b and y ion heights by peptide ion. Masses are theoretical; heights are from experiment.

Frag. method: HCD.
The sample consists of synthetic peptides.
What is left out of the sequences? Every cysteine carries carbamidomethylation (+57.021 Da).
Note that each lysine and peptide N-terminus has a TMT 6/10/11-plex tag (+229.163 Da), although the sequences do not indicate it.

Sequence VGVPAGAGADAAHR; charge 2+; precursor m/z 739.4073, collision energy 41
(175.12, 47) y1
(312.18, 7) y2
(329.24, 28) b1
(383.21, 5) y3
(386.26, 100) b2
(454.25, 75) y4
(485.33, 54) b3
(497.25, 1) y11^2
(569.28, 3) y5
(582.38, 1) b4
(653.42, 5) b5
(697.34, 4) y7
(710.44, 5) b6
(768.37, 2) y8
(781.48, 3) b7
(825.40, 6) y9
(838.50, 2) b8
(896.43, 4) y10
(909.54, 1) b9
(993.49, 41) y11
(1024.56, 9) b10
(1092.55, 2) y12
(1095.60, 2) b11
(1149.58, 10) y13
(1166.64, 3) b12

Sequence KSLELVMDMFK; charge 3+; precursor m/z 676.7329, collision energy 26
(337.73, 1) b2^2
(376.28, 20) y1
(394.28, 9) b3^2
(450.73, 2) y5^2
(458.80, 24) b4^2
(515.34, 44) b5^2
(523.34, 29) y2
(564.87, 100) b6^2
(630.39, 47) b7^2
(654.38, 34) y3
(687.91, 86) b8^2
(753.43, 37) b9^2
(769.41, 31) y4
(826.96, 12) b10^2
(900.45, 41) y5
(916.59, 2) b4
(999.52, 10) y6
(1029.67, 3) b5
(1112.60, 7) y7
(1128.74, 5) b6
(1241.65, 3) y8

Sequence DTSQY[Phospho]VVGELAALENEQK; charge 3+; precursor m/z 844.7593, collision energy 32
(376.28, 100) y1
(504.33, 46) y2
(633.38, 29) y3
(661.34, 18) b4
(747.42, 56) y4
(876.46, 81) y5
(904.37, 55) b5
(989.55, 45) y6
(1003.43, 88) b6
(1060.58, 50) y7
(1102.50, 51) b7
(1131.62, 29) y8
(1159.52, 14) b8
(1288.57, 39) b9
(1401.65, 14) b10

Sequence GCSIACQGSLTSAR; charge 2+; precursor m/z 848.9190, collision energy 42
(175.12, 100) y1
(246.16, 18) y2
(287.19, 40) b1
(333.19, 18) y3
(434.24, 16) y4
(447.22, 49) b2
(534.25, 94) b3
(547.32, 11) y5
(634.35, 6) y6
(647.34, 84) b4
(691.37, 20) y7
(718.38, 74) b5
(819.43, 13) y8
(878.41, 23) b6
(979.46, 11) y9
(1006.46, 11) b7
(1050.50, 17) y10
(1063.49, 8) b8
(1150.52, 10) b9
(1163.58, 6) y11
(1250.62, 7) y12
(1263.60, 2) b10
(1410.65, 2) y13

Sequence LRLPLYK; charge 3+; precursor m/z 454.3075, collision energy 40
(250.18, 67) b2^2
(306.72, 3) b3^2
(343.25, 20) b1
(355.25, 10) b4^2
(376.28, 59) y1
(411.79, 8) b5^2
(493.32, 5) b6^2
(499.36, 9) b2
(509.83, 3) y6^2
(539.34, 100) y2
(612.44, 2) b3
(652.42, 33) y3
(709.49, 1) b4
(749.48, 41) y4
(822.58, 6) b5
(862.56, 8) y5
(985.64, 4) b6

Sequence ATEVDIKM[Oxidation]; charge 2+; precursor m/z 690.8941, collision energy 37
(166.05, 2) y1
(301.21, 12) b1
(402.26, 16) b2
(523.31, 4) y2
(531.30, 43) b3
(608.37, 34) b7^2
(630.37, 22) b4
(636.40, 12) y3
(745.39, 100) b5
(751.42, 2) y4
(850.49, 2) y5
(858.48, 26) b6
(1080.58, 1) y7

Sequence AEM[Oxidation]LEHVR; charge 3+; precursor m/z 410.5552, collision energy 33
(175.12, 32) y1
(206.13, 19) y3^2
(270.65, 3) y4^2
(274.19, 17) y2
(301.21, 10) b1
(327.19, 4) y5^2
(411.25, 100) y3
(430.25, 50) b2
(478.74, 2) b6^2
(540.29, 36) y4
(577.29, 25) b3
(653.37, 10) y5
(690.37, 5) b4
(819.41, 3) b5

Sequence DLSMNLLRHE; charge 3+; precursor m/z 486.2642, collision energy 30
(148.06, 24) y1
(277.66, 10) y4^2
(285.12, 13) y2
(334.20, 8) y5^2
(345.20, 18) b1
(391.22, 13) y6^2
(441.22, 35) y3
(456.74, 5) y7^2
(458.28, 23) b2
(545.31, 100) b3
(554.30, 81) y4
(586.84, 35) b8^2
(655.37, 29) b9^2
(667.39, 34) y5
(676.35, 46) b4
(781.43, 40) y6
(790.40, 51) b5
(903.48, 7) b6

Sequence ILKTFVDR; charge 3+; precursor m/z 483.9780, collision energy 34
(175.12, 62) y1
(290.15, 2) y2
(343.25, 7) b1
(389.21, 1) y3
(407.30, 8) b3^2
(456.34, 3) b2
(457.83, 14) b4^2
(497.80, 4) y6^2
(531.36, 25) b5^2
(536.28, 2) y4
(554.34, 15) y7^2
(580.89, 15) b6^2
(637.33, 3) y5
(638.41, 100) b7^2

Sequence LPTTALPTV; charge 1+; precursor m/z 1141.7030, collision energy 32
(219.13, 2) y2
(316.19, 13) y3
(343.25, 67) b1
(429.27, 4) y4
(440.31, 3) b2
(541.35, 9) b3
(642.40, 29) b4
(713.44, 100) b5
(799.46, 6) y8
(826.52, 87) b6
(923.58, 1) b7
(1024.62, 3) b8

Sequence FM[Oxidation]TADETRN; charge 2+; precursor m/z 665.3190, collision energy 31
(133.06, 10) y1
(289.16, 4) y2
(377.24, 28) b1
(390.21, 93) y3
(519.25, 82) y4
(524.27, 8) b2
(599.29, 32) b8^2
(625.32, 100) b3
(634.28, 8) y5
(696.36, 17) b4
(705.32, 28) y6
(806.36, 12) y7
(811.39, 63) b5
(940.43, 66) b6
(953.40, 11) y8
(1041.48, 11) b7

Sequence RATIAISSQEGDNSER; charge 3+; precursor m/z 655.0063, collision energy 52
(175.12, 100) y1
(193.64, 24) b1^2
(229.16, 7) b2^2
(279.68, 48) b3^2
(304.16, 14) y2
(336.22, 32) b4^2
(371.74, 45) b5^2
(386.27, 27) b1
(391.19, 14) y3
(428.28, 8) b6^2
(457.31, 8) b2
(471.80, 3) b7^2
(505.24, 58) y4
(558.36, 35) b3
(620.26, 3) y5
(671.44, 45) b4
(677.28, 22) y6
(742.48, 37) b5
(806.33, 8) y7
(855.56, 3) b6
(942.59, 1) b7
(1021.42, 2) y9
(1108.45, 2) y10